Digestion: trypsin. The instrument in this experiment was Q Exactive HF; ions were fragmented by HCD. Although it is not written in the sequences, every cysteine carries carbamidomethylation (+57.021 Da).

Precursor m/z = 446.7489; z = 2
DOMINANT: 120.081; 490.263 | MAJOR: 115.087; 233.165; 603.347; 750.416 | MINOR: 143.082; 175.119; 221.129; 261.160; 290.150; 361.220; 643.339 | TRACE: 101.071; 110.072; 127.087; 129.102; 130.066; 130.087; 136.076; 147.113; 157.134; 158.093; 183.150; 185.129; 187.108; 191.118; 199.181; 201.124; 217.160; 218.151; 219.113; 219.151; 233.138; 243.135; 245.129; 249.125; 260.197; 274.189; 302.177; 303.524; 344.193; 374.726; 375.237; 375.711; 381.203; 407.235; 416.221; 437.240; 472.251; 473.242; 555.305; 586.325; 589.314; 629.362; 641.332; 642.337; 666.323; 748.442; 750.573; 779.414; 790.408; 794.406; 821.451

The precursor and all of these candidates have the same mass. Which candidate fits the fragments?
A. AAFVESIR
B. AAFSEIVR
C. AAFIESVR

C, sequence AAFIESVR.

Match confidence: 99%
Identified fragments: a2+ (115.087), imm F (120.081), b2+ (143.082), y1-NH3+ (158.093), y1+ (175.119), int(SV) (187.108), int(AF-CO) (191.118), int(AF) (219.113), int(FI-CO) (233.165), int(IE) (243.135), int(FI) (261.160), y2+ (274.189), b3+ (290.150), y5++ (302.177), y3-NH3+ (344.193), y3+ (361.220), y6++ (375.711), y4-H2O+ (472.251), y4+ (490.263), y5-NH3+ (586.325), y5+ (603.347), y6+ (750.416), y7+ (821.451)